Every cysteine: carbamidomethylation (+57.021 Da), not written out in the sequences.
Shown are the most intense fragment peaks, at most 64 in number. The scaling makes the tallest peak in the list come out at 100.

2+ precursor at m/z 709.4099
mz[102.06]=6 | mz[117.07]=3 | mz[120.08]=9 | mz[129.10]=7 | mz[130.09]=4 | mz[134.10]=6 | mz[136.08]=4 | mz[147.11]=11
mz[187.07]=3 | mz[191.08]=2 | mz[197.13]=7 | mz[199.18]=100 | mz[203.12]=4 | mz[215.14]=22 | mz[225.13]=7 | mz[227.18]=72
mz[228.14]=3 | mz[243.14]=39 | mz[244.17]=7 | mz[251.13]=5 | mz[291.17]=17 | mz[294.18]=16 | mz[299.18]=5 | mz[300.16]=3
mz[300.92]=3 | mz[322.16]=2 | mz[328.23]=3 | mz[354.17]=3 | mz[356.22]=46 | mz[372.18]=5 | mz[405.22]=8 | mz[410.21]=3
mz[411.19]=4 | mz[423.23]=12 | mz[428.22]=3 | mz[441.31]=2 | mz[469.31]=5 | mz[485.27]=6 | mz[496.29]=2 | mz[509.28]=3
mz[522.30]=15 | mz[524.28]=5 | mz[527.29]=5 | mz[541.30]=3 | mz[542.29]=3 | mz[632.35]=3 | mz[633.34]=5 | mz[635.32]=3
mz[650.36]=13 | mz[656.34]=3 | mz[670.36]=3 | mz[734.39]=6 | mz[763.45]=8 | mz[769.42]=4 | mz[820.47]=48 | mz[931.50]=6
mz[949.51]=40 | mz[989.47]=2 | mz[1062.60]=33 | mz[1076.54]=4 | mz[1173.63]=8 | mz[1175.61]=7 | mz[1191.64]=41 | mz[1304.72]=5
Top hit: LLELEGLQVEFK (confident, 99%)
Error: +13.3 ppm
Intensity explained: 75%
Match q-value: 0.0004
Protein match: DhaKLM operon coactivator DhaQ (dhaQ, A0AAW9JVS7)
Precursor neutral mass: 1416.805 Da
Ion assignments: 102.06 [E immonium], 120.08 [F immonium], 129.10 [y1-H2O], 130.09 [y1-NH3], 147.11 [y1], 187.07 [internal EG], 199.18 [a2], 227.18 [b2], 228.14 [internal QV], 294.18 [y2], 299.18 [internal GLQ], 300.16 [internal LEG], 328.23 [a3], 354.17 [internal ELE-H2O], 356.22 [b3], 372.18 [internal ELE], 405.22 [y3-H2O], 423.23 [y3], 428.22 [internal EGLQ], 441.31 [a4], 469.31 [b4], 485.27 [internal LELE], 522.30 [y4], 632.35 [y5-H2O], 633.34 [y5-NH3], 650.36 [y5], 763.45 [y6], 820.47 [y7], 931.50 [y8-H2O], 949.51 [y8], 1062.60 [y9], 1173.63 [y10-H2O], 1191.64 [y10], 1304.72 [y11]
Probable second peptide in the scan: IEVDNIVMEEVK (2+), giving 243.14 [b2], 635.32 [y5], 734.39 [y6], 1076.54 [y9], 1175.61 [y10]

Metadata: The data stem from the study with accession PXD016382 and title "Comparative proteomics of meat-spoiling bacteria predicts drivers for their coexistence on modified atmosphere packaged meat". Digestion was done with trypsin. These are HCD spectra acquired on Q Exactive HF-X.